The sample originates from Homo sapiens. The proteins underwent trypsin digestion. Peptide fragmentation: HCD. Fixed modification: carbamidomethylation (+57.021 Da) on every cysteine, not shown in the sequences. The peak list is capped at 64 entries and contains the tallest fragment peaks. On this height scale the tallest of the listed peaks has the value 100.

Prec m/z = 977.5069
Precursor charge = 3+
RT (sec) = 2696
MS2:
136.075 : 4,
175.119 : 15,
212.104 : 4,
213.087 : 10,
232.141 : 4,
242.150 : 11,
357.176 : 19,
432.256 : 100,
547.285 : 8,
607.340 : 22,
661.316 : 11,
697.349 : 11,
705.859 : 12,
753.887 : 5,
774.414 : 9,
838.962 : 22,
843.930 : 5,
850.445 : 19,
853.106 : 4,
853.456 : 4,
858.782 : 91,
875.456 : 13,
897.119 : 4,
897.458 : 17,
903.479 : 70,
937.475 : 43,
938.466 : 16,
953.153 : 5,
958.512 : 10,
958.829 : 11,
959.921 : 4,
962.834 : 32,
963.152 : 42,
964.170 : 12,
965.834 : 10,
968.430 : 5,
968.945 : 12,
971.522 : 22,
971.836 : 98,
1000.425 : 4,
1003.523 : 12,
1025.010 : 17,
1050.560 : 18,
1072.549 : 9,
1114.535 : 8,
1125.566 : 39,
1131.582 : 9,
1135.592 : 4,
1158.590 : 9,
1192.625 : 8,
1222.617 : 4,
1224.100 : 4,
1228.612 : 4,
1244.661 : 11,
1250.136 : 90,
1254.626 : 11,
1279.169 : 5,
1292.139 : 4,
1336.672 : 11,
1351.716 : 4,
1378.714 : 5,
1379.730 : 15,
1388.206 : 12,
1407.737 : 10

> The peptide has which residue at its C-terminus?
R, that is, arginine.

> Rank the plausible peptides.
LQDIQQRGGEERLYLQQTLNDTVGR (confidence 0.99)

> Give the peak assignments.
| m/z | ion |
|---|---|
| 432.26 | y4 |
| 971.84 | precursor-NH3^3 |
| 858.78 | y22^3 |
| 1250.14 | b21^2 |
| 903.48 | y15^2 |
| 1125.57 | b10 |
| 971.52 | precursor-H2O^3 |
| 838.96 | y14^2 |
| 357.18 | b3 |
| 1025.01 | y18^2 |
| 175.12 | y1 |
| 875.46 | y8 |
| 1003.52 | y9 |
| 705.86 | b12^2 |
| 242.15 | b2 |
| 1244.66 | y11 |
| 661.32 | y6 |
| 1254.63 | b11 |
| 697.35 | b12-NH3^2 |
| 1336.67 | y23-NH3^2 |
| 1407.74 | y12 |
| 774.41 | y7 |
| 1158.59 | y20-NH3^2 |
| 1131.58 | y10 |
| 1192.63 | b20^2 |
| 547.29 | y5 |
| 1114.54 | y10-NH3 |
| 1378.71 | b24^2 |
| 1279.17 | y22-NH3^2 |
| 843.93 | b14^2 |
| 753.89 | b13-NH3^2 |
| 1222.62 | y21-NH3^2 |
| 136.08 | Imm-Y |
| 1135.59 | b19^2 |
| 232.14 | y2 |
| 1292.14 | b22-NH3^2 |